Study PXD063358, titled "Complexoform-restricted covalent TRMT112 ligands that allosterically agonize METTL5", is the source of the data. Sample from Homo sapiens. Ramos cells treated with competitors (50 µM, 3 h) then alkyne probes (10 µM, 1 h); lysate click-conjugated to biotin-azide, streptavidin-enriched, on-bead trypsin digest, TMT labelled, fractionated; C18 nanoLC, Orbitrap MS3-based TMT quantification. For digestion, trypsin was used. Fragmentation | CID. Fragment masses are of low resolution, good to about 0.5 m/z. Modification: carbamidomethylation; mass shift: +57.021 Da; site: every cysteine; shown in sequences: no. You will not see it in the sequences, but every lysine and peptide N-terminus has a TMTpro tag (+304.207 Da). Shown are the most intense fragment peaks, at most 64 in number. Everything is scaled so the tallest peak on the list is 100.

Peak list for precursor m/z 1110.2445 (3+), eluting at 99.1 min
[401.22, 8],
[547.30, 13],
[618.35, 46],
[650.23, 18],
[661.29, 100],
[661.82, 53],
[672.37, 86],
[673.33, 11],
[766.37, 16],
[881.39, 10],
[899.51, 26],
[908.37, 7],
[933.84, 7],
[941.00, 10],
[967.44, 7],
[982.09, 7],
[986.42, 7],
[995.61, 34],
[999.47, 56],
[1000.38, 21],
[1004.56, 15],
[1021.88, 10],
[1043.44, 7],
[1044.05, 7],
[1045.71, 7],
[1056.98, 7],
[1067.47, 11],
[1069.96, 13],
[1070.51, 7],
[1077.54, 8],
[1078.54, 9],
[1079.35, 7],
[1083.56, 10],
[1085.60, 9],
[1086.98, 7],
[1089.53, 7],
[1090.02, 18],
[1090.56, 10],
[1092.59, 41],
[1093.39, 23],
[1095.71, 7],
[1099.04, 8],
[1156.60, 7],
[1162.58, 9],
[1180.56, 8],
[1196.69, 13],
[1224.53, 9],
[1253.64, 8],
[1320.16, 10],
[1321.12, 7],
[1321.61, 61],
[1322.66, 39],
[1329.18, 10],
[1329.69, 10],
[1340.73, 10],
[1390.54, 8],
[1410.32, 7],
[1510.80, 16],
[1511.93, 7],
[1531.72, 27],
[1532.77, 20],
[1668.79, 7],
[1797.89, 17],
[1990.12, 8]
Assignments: 401.22 (y_3); 672.37 (y_6); 999.47 (y_9); 1224.53 (y_11); 1321.61 (y_12); 661.29 (y_12(2+)); 1531.72 (y_14); 766.37 (y_14(2+)); 1067.47 (y_21(2+)); 547.30 (b_2); 618.35 (b_3); 899.51 (b_6); 1083.56 (b_8); 1196.69 (b_9); 1253.64 (b_10); 1340.73 (b_11); 1510.80 (b_13); 1668.79 (b_15); 1797.89 (b_16); 1004.56 (b_18(2+)); 1329.69 (b_24(2+)); 1990.12 (b_18-H2O); 1044.05 (b_19-H2O(2+)); 1092.59 (b_20-H2O(2+)); 1156.60 (b_21-H2O(2+)); 1320.16 (b_24-H2O(2+)); 881.39 (y_16(2+) or b_6-H2O); 673.33 (y_6+i); 1000.38 (y_9+i); 1322.66 (y_12+i); 1511.93 (b_13+i); 1532.77 (y_14+i)
Potential peptides:
#1 LEAPPSPSLGSGLGTEPLPPQPTEPSSPER	very strong
Molecular formula: C140[13C]7H235N35[15N]2O50
Calculated monoisotopic mass: 3327.7159 Da
Mass error: -1.3 ppm
Matched intensity: 67%
Bonds covered: 15 of 29
Source protein: Capping protein, Arp2/3 and myosin-I linker protein 2 (CARMIL2, Q6F5E8)
Protein positions: 1390-1419
Taxon: Homo sapiens
Measured neutral mass: 3327.712 Da
Residues the ladder does not order: L1-E2, P4-S6, P7-S8, G12-L13, G14-T15, P17-L18, P20-Q21, P22-E24, P25-S27, P28-R30